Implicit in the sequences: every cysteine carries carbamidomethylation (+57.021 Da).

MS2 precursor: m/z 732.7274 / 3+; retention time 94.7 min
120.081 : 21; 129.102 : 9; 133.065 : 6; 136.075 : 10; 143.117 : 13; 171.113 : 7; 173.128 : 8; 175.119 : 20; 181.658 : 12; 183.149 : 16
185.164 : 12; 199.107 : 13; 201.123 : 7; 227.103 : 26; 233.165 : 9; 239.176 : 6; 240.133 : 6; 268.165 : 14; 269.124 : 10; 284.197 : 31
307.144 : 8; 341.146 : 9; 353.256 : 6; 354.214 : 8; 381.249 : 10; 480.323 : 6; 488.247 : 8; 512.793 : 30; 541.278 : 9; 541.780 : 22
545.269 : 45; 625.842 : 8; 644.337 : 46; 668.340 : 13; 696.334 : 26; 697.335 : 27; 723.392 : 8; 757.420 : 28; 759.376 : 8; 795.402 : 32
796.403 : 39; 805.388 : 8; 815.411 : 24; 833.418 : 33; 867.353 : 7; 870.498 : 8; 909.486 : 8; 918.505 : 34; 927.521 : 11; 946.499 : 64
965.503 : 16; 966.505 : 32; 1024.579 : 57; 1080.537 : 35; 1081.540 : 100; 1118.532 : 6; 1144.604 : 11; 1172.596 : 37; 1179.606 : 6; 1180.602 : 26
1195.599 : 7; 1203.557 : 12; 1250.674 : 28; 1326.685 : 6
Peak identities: imm. F (120.081), y1 (175.119), PGL internal (268.165), GLI internal (284.197), PGLI internal (381.249), y4 (488.247), y10++ (512.793), y5 (545.269), y12++ (625.842), y6 (644.337), y7 (757.420), b7-H2O (815.411), b7 (833.418), y8 (870.498), a8 (918.505), y9 (927.521), b8 (946.499), y10 (1024.579), a10 (1144.604), b10 (1172.596), y12 (1250.674)
ID: IREEFASIPEPGLIVGTPDR, 0.99
Formula: C98H158N26O31
Theoretical neutral mass: 2195.1586 Da
Intensity explained: 46%
Bonds covered: 10 of 19
Protein's organism: Mycobacterium tuberculosis
Stretches of unproven order: I1-S7, P9-E10, T17-D19

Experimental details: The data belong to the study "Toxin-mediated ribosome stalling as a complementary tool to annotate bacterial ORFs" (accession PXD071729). Biological source: Mycobacterium tuberculosis H37Rv. Enzyme: trypsin. Spectrometer: Orbitrap Eclipse.